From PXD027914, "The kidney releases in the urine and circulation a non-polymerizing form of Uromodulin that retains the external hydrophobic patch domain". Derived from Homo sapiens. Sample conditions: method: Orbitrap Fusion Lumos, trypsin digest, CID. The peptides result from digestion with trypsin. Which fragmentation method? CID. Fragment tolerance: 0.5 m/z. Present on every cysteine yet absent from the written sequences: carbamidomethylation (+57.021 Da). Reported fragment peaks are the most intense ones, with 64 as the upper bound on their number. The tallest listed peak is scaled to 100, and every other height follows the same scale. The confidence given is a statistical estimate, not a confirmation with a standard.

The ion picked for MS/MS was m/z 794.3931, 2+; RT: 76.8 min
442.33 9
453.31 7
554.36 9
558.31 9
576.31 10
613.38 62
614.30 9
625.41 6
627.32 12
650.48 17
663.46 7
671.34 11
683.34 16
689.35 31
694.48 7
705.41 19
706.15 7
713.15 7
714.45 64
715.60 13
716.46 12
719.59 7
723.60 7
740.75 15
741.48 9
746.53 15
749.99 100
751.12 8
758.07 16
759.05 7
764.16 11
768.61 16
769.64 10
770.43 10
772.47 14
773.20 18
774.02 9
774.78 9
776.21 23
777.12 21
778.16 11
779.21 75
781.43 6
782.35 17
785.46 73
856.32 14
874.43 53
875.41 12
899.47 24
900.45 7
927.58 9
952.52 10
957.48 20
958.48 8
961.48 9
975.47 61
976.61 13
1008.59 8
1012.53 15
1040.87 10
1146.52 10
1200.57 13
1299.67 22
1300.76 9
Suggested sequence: GFGGAGELGQTPQVQAA
Posterior probability: 90%
Next best: nothing close
Modifications: none | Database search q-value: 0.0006 | Organism: Homo sapiens | Neutral mass: 1586.772 Da | Stretches of unproven order: G1-E7, G9-Q10, P12-Q13, Q15-A17
Fragment annotation:
| m/z | ion |
|---|---|
| 558.31 | b7-H2O |
| 576.31 | b7 |
| 613.38 | y6 |
| 614.30 | y6 isotope |
| 671.34 | b8-H2O |
| 689.35 | b8 |
| 714.45 | y7 |
| 715.60 | y7 isotope |
| 785.46 | prec-H2O++ |
| 856.32 | b10-H2O |
| 874.43 | b10 |
| 875.41 | b10 isotope |
| 899.47 | y9 |
| 900.45 | y9 isotope |
| 957.48 | b11-H2O |
| 975.47 | b11 |
| 976.61 | b11 isotope |
| 1012.53 | y10 |
| 1200.57 | b13 |
| 1299.67 | b14 |
| 1300.76 | b14 isotope |